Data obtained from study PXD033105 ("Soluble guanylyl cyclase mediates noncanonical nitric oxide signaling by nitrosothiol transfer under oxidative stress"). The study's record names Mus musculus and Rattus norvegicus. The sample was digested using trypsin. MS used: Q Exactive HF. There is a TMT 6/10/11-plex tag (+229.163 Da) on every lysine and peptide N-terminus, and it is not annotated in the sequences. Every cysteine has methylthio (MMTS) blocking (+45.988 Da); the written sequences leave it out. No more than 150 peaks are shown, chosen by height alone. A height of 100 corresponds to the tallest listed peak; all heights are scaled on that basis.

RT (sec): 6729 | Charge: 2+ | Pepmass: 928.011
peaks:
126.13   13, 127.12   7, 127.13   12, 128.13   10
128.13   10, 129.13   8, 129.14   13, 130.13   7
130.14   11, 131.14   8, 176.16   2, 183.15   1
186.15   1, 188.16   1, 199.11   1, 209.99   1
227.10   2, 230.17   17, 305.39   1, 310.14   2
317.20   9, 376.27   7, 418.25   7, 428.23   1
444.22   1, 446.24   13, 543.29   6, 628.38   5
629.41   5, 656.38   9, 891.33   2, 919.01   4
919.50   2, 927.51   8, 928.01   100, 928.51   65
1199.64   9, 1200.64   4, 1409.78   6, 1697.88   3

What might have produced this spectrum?
SEPIPETNEGPVK (0.99)

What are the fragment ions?
126.13 (reporter ion), 127.12 (reporter ion), 127.13 (reporter ion), 128.13 (reporter ion), 128.13 (reporter ion), 129.13 (reporter ion), 129.14 (reporter ion), 130.13 (reporter ion), 130.14 (reporter ion), 131.14 (reporter ion), 199.11 (int. EP-CO), 227.10 (int. EP), 230.17 (tag ion), 317.20 (b1+), 376.27 (y1+), 418.25 (a2+), 428.23 (b2-H2O+), 446.24 (b2+), 543.29 (b3+), 628.38 (a4+), 629.41 (y4+), 656.38 (b4+), 919.01 (parent-H2O++), 919.50 (parent-H2O++ isotope), 928.01 (parent++), 928.51 (parent++ isotope), 1199.64 (y9+), 1200.64 (y9+ isotope), 1409.78 (y11+)